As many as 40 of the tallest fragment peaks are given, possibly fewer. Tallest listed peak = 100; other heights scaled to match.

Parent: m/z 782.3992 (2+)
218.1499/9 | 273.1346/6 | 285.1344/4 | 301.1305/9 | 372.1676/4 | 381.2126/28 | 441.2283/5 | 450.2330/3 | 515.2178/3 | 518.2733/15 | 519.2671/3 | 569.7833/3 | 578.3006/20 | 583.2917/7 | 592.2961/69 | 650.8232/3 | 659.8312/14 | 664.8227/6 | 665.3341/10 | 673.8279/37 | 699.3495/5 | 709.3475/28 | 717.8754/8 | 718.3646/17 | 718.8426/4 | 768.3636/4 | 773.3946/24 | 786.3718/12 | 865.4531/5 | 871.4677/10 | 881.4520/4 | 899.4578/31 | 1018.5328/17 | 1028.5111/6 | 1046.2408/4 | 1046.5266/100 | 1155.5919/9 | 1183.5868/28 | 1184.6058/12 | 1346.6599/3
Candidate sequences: {"EGGRDAISIFHYAK": "99%"}
Formula: C70H106N20O21; Mass error: -0.2 ppm; Explained intensity: 86%; Bonds covered: 9 of 13; Termini: one end was not made by the enzyme; Order not fixed by the main ion series: G2-D5, A6-I7
Peak annotations: 218.1499 -> y2; 273.1346 -> int. HY-CO; 285.1344 -> int. FH; 301.1305 -> int. HY; 372.1676 -> int. HYA; 381.2126 -> y3; 441.2283 -> b9-H2O++; 450.2330 -> b9++; 515.2178 -> b5; 518.2733 -> y4; 583.2917 -> b11-H2O++; 592.2961 -> b11++; 664.8227 -> b12-H2O++; 665.3341 -> y5; 673.8279 -> b12++; 699.3495 -> b7; 709.3475 -> b13++; 717.8754 -> y13++; 768.3636 -> b8-H2O; 773.3946 -> precursor-H2O++; 786.3718 -> b8; 865.4531 -> y7; 871.4677 -> a9; 881.4520 -> b9-H2O; 899.4578 -> b9; 1018.5328 -> a10; 1028.5111 -> b10-H2O; 1046.5266 -> b10; 1155.5919 -> a11; 1183.5868 -> b11; 1346.6599 -> b12

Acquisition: The biological source of the sample is Mus musculus. Protease for the digest: trypsin. Instrument and fragmentation method: Orbitrap Exploris 480, HCD.